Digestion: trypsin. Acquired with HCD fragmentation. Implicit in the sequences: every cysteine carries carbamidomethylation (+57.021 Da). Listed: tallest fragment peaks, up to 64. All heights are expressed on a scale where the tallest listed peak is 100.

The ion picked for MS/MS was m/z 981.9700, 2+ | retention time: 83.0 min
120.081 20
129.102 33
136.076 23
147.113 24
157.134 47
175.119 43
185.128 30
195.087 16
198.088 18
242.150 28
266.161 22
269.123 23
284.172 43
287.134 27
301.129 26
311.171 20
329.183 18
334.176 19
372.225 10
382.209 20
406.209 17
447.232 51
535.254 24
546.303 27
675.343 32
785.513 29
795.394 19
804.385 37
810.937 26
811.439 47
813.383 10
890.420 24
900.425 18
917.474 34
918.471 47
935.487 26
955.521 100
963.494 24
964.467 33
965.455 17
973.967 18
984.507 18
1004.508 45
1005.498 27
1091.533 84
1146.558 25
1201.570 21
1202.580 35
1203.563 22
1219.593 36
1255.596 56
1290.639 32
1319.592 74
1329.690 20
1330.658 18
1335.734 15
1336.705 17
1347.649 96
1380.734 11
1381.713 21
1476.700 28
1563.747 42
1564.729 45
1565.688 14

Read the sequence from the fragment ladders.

At charge 2+, a precursor m/z of 981.9700 gives a neutral mass of 1961.925 Da.

y series, C-terminal residue first, counted from water plus a proton (19.018):
y1 147.113: +128.095 = K
y2 284.172: +137.059 = H
y3 447.232: +163.060 = Y
y4 546.303: +99.071 = V
y5 675.343: +129.040 = E
y6 804.385: +129.042 = a gap consistent with E
y7 917.474: +113.089 = L/I
y8 1004.508: +87.034 = S
y9 1091.533: +87.025 = S
y10 1219.593: +128.060 = Q
y11 1290.639: +71.046 = A
y12 1347.649: +57.010 = G
y13 1476.700: +129.051 = E
y14 1563.747: +87.047 = S
Last y ion to MH+: 399.19 = a gap that this step does not resolve

b ions, from the N-terminus, starting at a proton (1.007):
b2 185.128: +184.121 = possibly A + L/I
b3 242.150: +57.022 = G
b4 329.183: +87.033 = S

Joining the ladders at b 329.183 and y 1563.747: 71.01 = A

Reading, N- to C-terminus: <184.121>GSASEGAQSSL<129.042>EVYHK (unresolved stretches are given as masses). Mass does not tell L from I, so L stands for either.

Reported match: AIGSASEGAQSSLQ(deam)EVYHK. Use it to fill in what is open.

AI weighs 184.121, for the gap of 184.121.
Q(deam) weighs 129.043, for the gap of 129.042.
Calculated mass 1961.933 Da; observed 1961.925 Da.

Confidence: firm
Annotated peaks: 147.113 (y1) | 284.172 (y2) | 447.232 (y3) | 546.303 (y4) | 675.343 (y5) | 804.385 (y6) | 917.474 (y7) | 1004.508 (y8) | 1091.533 (y9) | 1219.593 (y10) | 1290.639 (y11) | 1347.649 (y12) | 1476.700 (y13) | 1563.747 (y14) | 185.128 (b2) | 242.150 (b3) | 329.183 (b4) | 129.102 (y1-H2O) | 266.161 (y2-H2O) | 1201.570 (y10-H2O) | 1202.580 (y10-NH3) | 311.171 (b4-H2O) | 382.209 (b5-H2O) | 157.134 (a2) | 269.123 (int(AQS-H2O)) | 287.134 (int(AQS)) | 301.129 (int(YH)) | 136.076 (Imm-Y)